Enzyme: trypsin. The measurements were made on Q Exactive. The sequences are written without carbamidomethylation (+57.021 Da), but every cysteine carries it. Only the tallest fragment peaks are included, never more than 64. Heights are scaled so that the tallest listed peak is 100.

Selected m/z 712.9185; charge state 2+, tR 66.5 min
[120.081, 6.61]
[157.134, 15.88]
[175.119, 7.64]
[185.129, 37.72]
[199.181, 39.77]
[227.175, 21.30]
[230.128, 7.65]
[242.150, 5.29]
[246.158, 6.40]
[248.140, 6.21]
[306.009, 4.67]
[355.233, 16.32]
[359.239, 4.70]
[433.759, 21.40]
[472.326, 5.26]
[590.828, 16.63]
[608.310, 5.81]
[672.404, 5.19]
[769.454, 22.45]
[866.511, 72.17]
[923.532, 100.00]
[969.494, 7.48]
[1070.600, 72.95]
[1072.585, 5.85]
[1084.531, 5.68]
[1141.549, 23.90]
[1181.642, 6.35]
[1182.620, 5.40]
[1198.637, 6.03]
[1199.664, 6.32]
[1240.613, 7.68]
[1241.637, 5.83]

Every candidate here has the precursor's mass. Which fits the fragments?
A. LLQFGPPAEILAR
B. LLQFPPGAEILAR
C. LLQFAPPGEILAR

Answer: A

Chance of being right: 99%
Peak labels: 923.53 [y9], 1070.60 [y10], 866.51 [y8], 199.18 [a2], 185.13 [internal-LA], 769.45 [y7], 433.76 [y8^2], 227.18 [b2], 590.83 [y11-H2O^2], 355.23 [b3], 157.13 [internal-LA-CO], 175.12 [y1], 120.08 [F immonium], 246.16 [y2], 1181.64 [y11-NH3], 242.15 [internal-LQ], 472.33 [y4], 672.40 [y6], 359.24 [y3]